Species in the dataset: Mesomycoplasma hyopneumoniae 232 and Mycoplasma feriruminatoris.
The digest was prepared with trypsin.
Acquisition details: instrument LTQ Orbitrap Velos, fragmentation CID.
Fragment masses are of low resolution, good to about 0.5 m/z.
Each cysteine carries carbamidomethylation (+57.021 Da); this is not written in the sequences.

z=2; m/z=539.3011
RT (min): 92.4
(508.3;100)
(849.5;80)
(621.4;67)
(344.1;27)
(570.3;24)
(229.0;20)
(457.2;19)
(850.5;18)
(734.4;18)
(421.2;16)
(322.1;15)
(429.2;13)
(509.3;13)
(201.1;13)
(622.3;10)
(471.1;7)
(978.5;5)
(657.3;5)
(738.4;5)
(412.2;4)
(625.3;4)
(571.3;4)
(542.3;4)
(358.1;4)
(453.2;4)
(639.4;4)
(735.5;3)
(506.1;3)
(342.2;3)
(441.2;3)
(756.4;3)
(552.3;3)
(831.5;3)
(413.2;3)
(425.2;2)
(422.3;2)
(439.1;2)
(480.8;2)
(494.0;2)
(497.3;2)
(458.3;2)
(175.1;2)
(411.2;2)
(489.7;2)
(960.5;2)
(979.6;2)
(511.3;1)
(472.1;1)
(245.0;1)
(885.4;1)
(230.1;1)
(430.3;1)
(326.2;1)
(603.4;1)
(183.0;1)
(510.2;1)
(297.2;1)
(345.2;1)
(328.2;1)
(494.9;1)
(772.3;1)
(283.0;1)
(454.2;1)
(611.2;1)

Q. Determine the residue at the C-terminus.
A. Arginine, written R.

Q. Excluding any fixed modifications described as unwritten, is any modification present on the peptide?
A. None.

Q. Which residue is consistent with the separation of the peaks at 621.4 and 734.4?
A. Measured gap 113.0 versus residue mass 113.1: a match to leucine or isoleucine (L/I).

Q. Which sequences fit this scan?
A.
1. VEDLLSVFR (very high)

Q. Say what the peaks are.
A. 322.1 [y(2)], 421.2 [y(3)], 508.3 [y(4)], 621.4 [y(5)], 734.4 [y(6)], 849.5 [y(7)], 425.2 [y(7)(2+)], 978.5 [y(8)], 229.0 [b(2)], 344.1 [b(3)], 457.2 [b(4)], 570.3 [b(5)], 657.3 [b(6)], 756.4 [b(7)], 831.5 [y(7)-H2O], 552.3 [b(5)-H2O], 639.4 [b(6)-H2O], 738.4 [b(7)-H2O], 201.1 [a(2)], 429.2 [a(4)], 542.3 [a(5)], 422.3 [y(3) M+1], 458.3 [b(4) M+1], 509.3 [y(4) M+1], 571.3 [b(5) M+1], 622.3 [y(5) M+1], 735.5 [y(6) M+1], 850.5 [y(7) M+1], 979.6 [y(8) M+1]

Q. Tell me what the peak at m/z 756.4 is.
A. The peak at m/z 756.4 is the ion b(7), which here means the first 7 residues (VEDLLSV), charge 1+.

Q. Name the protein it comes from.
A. Membrane protein P80 (mhp363, Q600U1, Mesomycoplasma hyopneumoniae), residues 87 to 95.

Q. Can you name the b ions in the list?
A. b2, b3, b4, b5, b6 and b7.

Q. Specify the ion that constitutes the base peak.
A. Ion y(4) is the peak at m/z 508.3: the last 4 residues (SVFR), charge 1+.